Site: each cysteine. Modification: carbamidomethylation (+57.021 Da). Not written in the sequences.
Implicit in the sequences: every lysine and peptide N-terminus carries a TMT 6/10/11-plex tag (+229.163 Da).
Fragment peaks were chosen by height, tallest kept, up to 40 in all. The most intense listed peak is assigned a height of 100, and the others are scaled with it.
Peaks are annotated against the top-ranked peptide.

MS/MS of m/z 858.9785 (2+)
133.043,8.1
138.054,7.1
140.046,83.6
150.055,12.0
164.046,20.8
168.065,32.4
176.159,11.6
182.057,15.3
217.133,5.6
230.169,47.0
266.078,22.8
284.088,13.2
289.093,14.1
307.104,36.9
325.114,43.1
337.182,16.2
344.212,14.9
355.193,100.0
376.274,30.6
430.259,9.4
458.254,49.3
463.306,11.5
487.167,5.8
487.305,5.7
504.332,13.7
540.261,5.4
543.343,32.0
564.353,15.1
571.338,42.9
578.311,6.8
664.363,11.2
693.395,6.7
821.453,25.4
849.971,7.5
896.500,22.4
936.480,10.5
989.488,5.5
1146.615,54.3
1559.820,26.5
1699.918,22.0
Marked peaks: 376.274: y1; 463.306: y2; 564.353: y3; 693.395: y4; 821.453: y5; 936.480: y6; 1146.615: y8; 344.212: b1; 458.254: b2; 571.338: b3; 896.500: b6; 430.259: a2; 543.343: a3; 849.971: precursor-18^2+; 230.169: intact tag
Rank 1: NNLPLDQETSK
Estimated probability: 0.99
Modifications: only the fixed ones
Elemental formula: C68[13C]8H127N17[15N]2O25
Error: -2.0 ppm
Matched intensity: 41%
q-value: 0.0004
Organism: Nematostella vectensis
Observed mass: 1715.942 Da

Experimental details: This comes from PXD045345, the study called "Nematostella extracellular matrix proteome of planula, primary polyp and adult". Biological source: Nematostella vectensis. The sample: material: decellularized mesoglea (extracellular matrix). Proteins were cut into peptides with trypsin. The spectra were recorded on Q Exactive.